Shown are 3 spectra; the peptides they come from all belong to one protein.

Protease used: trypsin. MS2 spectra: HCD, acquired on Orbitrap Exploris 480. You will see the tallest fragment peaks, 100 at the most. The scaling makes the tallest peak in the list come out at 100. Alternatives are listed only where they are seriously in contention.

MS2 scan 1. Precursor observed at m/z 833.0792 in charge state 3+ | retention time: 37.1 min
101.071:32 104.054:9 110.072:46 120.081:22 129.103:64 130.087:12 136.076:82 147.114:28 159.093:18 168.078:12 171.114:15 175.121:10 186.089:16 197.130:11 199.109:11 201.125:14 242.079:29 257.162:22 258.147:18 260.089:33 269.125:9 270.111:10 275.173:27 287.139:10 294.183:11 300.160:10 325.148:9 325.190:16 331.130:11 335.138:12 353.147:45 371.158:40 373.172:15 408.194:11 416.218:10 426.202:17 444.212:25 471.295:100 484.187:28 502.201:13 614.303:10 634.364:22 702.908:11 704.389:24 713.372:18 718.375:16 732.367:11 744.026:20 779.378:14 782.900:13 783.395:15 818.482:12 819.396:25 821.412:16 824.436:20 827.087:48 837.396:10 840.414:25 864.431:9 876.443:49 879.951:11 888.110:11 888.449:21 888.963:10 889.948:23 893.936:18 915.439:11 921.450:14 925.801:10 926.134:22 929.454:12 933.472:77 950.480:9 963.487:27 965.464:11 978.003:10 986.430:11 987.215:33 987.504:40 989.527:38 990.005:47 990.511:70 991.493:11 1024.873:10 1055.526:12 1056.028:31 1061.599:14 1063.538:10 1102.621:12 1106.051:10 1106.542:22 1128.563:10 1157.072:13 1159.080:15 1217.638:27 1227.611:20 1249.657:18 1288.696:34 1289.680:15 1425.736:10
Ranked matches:
  QGTTMLSVDEWGMKDLAYPVQK: high
Peaks accounted for: 101.071 (a1); 104.054 (imm. M); 129.103 (y1-H2O); 130.087 (y1-NH3); 136.076 (imm. Y); 147.114 (y1); 159.093 (imm. W); 168.078 (b2-H2O); 186.089 (b2); 257.162 (y2-H2O); 258.147 (y2-NH3); 269.125 (b3-H2O); 270.111 (b3-NH3); 275.173 (y2); 287.139 (b3); 300.160 (int DLA); 325.190 (int PVQ); 371.158 (b4-NH3); 471.295 (y4); 502.201 (b5-NH3); 614.303 (b6-H2O); 634.364 (y5); 718.375 (y12^2); 782.900 (y13^2); 818.482 (y7); 840.414 (y14^2); 889.948 (y15^2); 933.472 (y16^2); 990.005 (y17^2); 990.511 (y17^2 isotope); 1055.526 (y18^2); 1061.599 (y9); 1106.051 (y19^2); 1249.657 (y11)
Apparently also in the isolation window: GSDLAILAHHYQTDDVVAHADILGDSLELSR (4+, m/z 833.67): 175.121 (y1); 260.089 (b3); 373.172 (b4); 444.212 (b5); 876.443 (y8); 989.527 (y9); 1102.621 (y10); 1217.638 (y11); 1425.736 (y13)

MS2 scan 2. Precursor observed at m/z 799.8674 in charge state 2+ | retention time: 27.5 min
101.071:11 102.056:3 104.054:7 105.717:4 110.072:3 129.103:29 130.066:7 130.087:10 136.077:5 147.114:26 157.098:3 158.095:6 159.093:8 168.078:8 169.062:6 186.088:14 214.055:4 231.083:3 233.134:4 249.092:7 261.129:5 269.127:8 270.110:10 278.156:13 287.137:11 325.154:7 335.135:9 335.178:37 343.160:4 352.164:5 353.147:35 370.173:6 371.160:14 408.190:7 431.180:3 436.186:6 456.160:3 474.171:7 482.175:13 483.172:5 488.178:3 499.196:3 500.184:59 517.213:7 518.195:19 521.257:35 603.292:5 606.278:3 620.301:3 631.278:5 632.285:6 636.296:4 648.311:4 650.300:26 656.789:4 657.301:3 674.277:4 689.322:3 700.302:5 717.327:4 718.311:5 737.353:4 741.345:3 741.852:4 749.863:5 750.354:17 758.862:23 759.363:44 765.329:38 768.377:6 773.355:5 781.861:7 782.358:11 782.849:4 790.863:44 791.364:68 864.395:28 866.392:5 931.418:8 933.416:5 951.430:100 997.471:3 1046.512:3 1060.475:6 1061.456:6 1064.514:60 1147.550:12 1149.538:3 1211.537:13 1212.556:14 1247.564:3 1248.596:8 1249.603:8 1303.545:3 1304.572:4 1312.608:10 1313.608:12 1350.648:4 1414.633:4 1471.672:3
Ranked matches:
  QGTTM[+15.9949]LSVDEWGMK: high
Peaks accounted for: 101.071 (a1); 102.056 (imm. E); 104.054 (imm. M); 129.103 (y1-H2O); 130.087 (y1-NH3); 147.114 (y1); 158.095 (a2); 159.093 (imm. W); 168.078 (b2-H2O); 169.062 (b2-NH3); 186.088 (b2); 231.083 (int TM[+15.9949]-H2O); 249.092 (int TM[+15.9949]); 261.129 (y2-NH3); 269.127 (b3-H2O); 270.110 (b3-NH3); 278.156 (y2); 287.137 (b3); 335.178 (y3); 370.173 (b4-H2O); 371.160 (b4-NH3); 431.180 (int SVDE); 488.178 (int DEWG); 517.213 (b5-H2O); 518.195 (b5-NH3); 521.257 (y4); 606.278 (y10^2); 631.278 (b6-NH3); 632.285 (y5-H2O); 648.311 (b6); 650.300 (y5); 717.327 (b7-H2O); 718.311 (b7-NH3); 765.329 (y6); 790.863 (precursor-H2O^2); 791.364 (precursor-H2O^2 isotope); 864.395 (y7); 931.418 (b9-H2O); 933.416 (y8-H2O); 951.430 (y8); 1046.512 (y9-H2O); 1060.475 (b10-H2O); 1061.456 (b10-NH3); 1064.514 (y9); 1147.550 (y10-CH4SO); 1248.596 (y11-CH4SO); 1249.603 (y11-CH4SO isotope); 1312.608 (y11); 1313.608 (y11 isotope)

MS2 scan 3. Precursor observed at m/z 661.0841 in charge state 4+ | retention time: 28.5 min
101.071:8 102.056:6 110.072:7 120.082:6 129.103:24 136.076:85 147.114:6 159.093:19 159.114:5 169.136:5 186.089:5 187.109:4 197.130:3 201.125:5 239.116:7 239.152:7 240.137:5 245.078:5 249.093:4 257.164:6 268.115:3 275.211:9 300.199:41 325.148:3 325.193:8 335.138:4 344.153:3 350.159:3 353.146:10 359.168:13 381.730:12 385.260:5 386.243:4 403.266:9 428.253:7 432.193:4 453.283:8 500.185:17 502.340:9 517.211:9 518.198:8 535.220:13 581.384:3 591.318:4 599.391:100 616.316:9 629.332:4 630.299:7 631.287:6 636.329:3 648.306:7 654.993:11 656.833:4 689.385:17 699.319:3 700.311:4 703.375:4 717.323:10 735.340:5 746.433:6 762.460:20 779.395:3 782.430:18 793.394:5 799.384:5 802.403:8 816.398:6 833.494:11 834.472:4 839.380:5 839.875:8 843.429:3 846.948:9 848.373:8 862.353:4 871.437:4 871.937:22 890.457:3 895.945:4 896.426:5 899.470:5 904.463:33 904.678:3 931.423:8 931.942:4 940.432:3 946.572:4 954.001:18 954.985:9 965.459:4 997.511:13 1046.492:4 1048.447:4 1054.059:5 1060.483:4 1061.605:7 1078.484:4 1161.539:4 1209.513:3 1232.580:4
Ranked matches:
  QGTTM[+15.9949]LSVDEWGMKDLAYPVQKK: high
Peaks accounted for: 101.071 (a1); 102.056 (imm. E); 129.103 (y1-H2O); 136.076 (imm. Y); 147.114 (y1); 159.093 (imm. W); 159.114 (int SV-CO); 169.136 (int PV-CO); 186.089 (b2); 187.109 (int SV); 197.130 (int PV); 201.125 (int LS); 245.078 (int DE); 249.093 (int TM[+15.9949]); 257.164 (int QK); 275.211 (y2); 300.199 (y5^2); 381.730 (y6^2); 385.260 (y3-H2O); 386.243 (y3-NH3); 403.266 (y3); 428.253 (int KDLA); 432.193 (int GMKD); 453.283 (int PVQK); 502.340 (y4); 517.211 (b5-H2O); 518.198 (b5-NH3); 535.220 (b5); 599.391 (y5); 630.299 (b6-H2O); 631.287 (b6-NH3); 636.329 (y16^3); 648.306 (b6); 656.833 (precursor-NH3^4); 689.385 (y12^2); 717.323 (b7-H2O); 735.340 (b7); 762.460 (y6); 782.430 (y13^2); 816.398 (b8-H2O); 833.494 (y7); 839.380 (b15-H2O^2); 839.875 (b15-NH3^2); 846.948 (y14^2); 848.373 (b15^2); 895.945 (y15-NH3^2); 904.463 (y15^2); 931.423 (b9-H2O); 931.942 (b17-NH3^2); 940.432 (b17^2); 946.572 (y8); 954.001 (y16^2); 997.511 (y17^2); 1054.059 (y18^2); 1060.483 (b10-H2O); 1061.605 (y9); 1078.484 (b10)

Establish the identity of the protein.
Small ribosomal subunit protein bS6 (rpsF, A0A4P6HLX1, Solidesulfovibrio carbinolicus).

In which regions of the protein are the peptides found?
QGTTMLSVDEWGMK (33-46), QGTTMLSVDEWGMKDLAYPVQK (33-54), QGTTMLSVDEWGMKDLAYPVQKK (33-55).

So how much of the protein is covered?
The peptides include 23 of the 102 residues of the protein (23%).